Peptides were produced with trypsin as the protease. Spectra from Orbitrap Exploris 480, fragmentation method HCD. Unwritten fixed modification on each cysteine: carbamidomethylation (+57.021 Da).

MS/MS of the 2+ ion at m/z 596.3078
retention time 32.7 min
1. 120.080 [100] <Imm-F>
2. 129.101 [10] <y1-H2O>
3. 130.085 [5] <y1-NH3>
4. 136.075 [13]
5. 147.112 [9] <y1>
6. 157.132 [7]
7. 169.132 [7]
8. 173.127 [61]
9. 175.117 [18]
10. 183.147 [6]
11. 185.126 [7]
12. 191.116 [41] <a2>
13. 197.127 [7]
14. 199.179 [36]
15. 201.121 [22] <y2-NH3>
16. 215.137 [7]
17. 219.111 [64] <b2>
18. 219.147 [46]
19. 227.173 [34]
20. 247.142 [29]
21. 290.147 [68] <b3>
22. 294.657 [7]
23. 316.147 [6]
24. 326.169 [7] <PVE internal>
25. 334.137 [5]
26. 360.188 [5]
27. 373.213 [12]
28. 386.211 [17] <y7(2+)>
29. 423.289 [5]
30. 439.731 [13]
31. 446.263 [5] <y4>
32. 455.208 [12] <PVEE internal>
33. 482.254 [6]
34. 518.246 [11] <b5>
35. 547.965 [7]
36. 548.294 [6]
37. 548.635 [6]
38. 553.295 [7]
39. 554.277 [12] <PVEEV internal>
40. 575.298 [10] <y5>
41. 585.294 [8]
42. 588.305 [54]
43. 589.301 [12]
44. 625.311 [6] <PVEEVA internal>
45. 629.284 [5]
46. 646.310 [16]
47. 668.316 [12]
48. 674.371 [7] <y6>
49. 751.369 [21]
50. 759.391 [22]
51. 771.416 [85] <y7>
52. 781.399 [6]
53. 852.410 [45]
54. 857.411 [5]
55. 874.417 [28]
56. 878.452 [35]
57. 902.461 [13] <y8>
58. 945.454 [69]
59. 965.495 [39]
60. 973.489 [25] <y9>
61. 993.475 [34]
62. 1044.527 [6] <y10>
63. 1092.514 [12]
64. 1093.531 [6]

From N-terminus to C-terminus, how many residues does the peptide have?
The peptide is 11 residues long.

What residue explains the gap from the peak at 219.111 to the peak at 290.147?
The distance between the peaks is 71.036, which fits the residue mass of alanine (A), 71.037.

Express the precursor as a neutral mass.
The value is 1190.601 Da, the product of (m/z − 1.00728) and 2.

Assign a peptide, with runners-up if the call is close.
1) FAAMPVEEVAK (confidence 0.99)